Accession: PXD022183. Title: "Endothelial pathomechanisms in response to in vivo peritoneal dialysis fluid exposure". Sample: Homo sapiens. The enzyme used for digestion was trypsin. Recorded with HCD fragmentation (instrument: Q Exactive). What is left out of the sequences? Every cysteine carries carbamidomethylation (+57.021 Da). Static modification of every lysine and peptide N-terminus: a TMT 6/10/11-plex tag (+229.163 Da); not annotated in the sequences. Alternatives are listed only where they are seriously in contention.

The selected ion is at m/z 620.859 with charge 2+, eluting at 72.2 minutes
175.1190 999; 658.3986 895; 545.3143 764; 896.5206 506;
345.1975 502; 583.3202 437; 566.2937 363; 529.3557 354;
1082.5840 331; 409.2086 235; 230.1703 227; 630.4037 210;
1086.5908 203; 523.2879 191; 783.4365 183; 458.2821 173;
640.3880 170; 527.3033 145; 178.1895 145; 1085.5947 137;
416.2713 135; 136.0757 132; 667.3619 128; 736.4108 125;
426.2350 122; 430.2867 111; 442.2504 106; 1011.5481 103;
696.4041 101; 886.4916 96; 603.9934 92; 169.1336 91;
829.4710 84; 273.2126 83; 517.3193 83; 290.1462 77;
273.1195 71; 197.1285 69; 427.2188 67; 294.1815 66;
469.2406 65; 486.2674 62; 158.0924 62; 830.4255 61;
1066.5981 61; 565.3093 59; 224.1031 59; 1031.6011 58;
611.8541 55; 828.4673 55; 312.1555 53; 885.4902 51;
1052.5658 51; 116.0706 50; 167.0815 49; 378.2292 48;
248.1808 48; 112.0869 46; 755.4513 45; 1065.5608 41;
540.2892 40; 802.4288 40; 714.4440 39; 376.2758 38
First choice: DLSLPPVDR 0.99
Modifications: only the fixed ones
Chemical formula: C52[13C]4H94N13[15N]O17
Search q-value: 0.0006
Protein match: Puromycin-sensitive aminopeptidase (NPEPPS, P55786)
Protein positions: 607-615
Taxon: Homo sapiens
Observed mass: 1239.703 Da
Order not fixed by the main ion series: P6-V7
Fragment annotation: y1 = 175.1190, y2 = 290.1462, y4 = 486.2674, y5 = 583.3202, y6 = 696.4041, y7 = 783.4365, y8 = 896.5206, b1 = 345.1975, b2 = 458.2821, b3 = 545.3143, b4 = 658.3986, b5 = 755.4513, b8 = 1066.5981, y1-NH3 = 158.0924, y2-NH3 = 273.1195, y4-NH3 = 469.2406, y5-H2O = 565.3093, y5-NH3 = 566.2937, b3-H2O = 527.3033, b4-H2O = 640.3880, a2 = 430.2867, a3 = 517.3193, a4 = 630.4037, prec-H2O 2+ = 611.8541, internal PV-CO = 169.1336, internal PV = 197.1285, internal PPV = 294.1815, internal PVD = 312.1555, internal PPVD = 409.2086, imm(R-NH3) = 112.0869, cleaved tag = 230.1703